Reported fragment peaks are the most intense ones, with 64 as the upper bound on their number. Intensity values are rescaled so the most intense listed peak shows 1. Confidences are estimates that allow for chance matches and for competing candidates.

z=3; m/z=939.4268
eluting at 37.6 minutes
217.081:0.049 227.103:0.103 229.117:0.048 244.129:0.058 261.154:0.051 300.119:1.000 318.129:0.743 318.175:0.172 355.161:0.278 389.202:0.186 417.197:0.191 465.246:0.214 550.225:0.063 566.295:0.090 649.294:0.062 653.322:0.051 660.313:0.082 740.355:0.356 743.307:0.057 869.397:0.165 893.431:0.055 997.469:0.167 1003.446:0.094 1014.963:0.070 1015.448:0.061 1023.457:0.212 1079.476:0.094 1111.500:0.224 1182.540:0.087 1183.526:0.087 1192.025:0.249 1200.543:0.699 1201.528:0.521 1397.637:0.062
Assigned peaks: 300.119 -> b3-H2O, 318.129 -> b3, 1200.543 -> y22 2+, 740.355 -> y7, 355.161 -> PEQ internal, 1192.025 -> y22-NH3 2+, 1111.500 -> y10, 465.246 -> y4, 1023.457 -> y19 2+, 417.197 -> b4, 389.202 -> a4, 318.175 -> y3, 997.469 -> y9, 869.397 -> y8, 227.103 -> PE internal, 566.295 -> y5, 1182.540 -> y11, 660.313 -> PEQPAH internal, 1014.963 -> y19-NH3 2+, 550.225 -> PAHDE internal, 649.294 -> PAHDEV internal, 1397.637 -> y13, 244.129 -> y2-NH3, 653.322 -> y6, 261.154 -> y2, 217.081 -> SE internal, 229.117 -> EV internal
ID: TSEVPEQPAHDEVNTANQESSTFGNK - near certain, 99%
Modified residues: none
Molecular formula: C116H178N34O48
Monoisotopic mass: 2815.2533 Da
Matched intensity: 86%
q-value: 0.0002
Species: Xenopus laevis

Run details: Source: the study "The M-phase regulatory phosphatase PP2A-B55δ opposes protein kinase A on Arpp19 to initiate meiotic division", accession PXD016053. The sample was sourced from Xenopus laevis. Proteins trypsin-digested overnight, desalted on ZipTip C18; nanoLC (50 cm PepMap C18, 98 min gradient) on Q Exactive Plus, full scan 70,000 resolution, HCD Top20 data-dependent MS/MS. Proteins were proteolysed with trypsin. Acquisition instrument: Q Exactive Plus.